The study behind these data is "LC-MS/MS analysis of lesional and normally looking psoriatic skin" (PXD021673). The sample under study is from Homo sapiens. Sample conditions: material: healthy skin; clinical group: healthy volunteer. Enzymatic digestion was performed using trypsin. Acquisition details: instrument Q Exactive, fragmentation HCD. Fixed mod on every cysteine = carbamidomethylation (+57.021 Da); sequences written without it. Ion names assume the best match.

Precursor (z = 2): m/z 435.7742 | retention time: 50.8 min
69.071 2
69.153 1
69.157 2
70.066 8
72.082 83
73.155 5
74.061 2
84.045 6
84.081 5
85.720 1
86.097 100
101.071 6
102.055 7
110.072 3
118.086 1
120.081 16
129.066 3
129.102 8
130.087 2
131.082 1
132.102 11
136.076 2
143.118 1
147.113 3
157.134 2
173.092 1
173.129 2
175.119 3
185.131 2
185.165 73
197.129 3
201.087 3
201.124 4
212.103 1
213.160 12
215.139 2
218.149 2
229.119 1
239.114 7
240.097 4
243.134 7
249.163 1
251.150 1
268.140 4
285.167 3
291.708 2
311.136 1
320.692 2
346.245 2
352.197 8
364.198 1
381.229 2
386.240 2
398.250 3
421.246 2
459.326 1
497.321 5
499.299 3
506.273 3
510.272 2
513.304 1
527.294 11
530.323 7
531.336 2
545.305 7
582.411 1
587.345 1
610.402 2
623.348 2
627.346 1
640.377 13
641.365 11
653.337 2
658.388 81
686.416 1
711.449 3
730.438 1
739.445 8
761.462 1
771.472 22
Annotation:
ion	m/z
y1	132.102
y5	658.388
y6	771.472
y6++	386.240
b2	213.160
b4	497.321
b4++	249.163
b5	610.402
b6	739.445
y2-H2O	243.134
y4-NH3	513.304
y5-H2O	640.377
y5-NH3	641.365
y5-H2O++	320.692
a2	185.165
a5	582.411
a6	711.449
int(QR)	285.167
int(IQR)	398.250
int(QRLE)	527.294
imm V	72.082
imm E-H2O	84.045
imm L/I	86.097
imm Q	101.071
imm E	102.055
Top hit: VIQRLEI (prob. 98%)
Molecular formula: C39H71N11O11; Calculated monoisotopic mass: 869.5335 Da; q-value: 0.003; Protein: Collagen alpha-3(VI) chain (COL6A3, P12111); Position in protein: 471-477; Precursor neutral mass: 869.534 Da; Residues whose order the peaks leave open: Q3-R4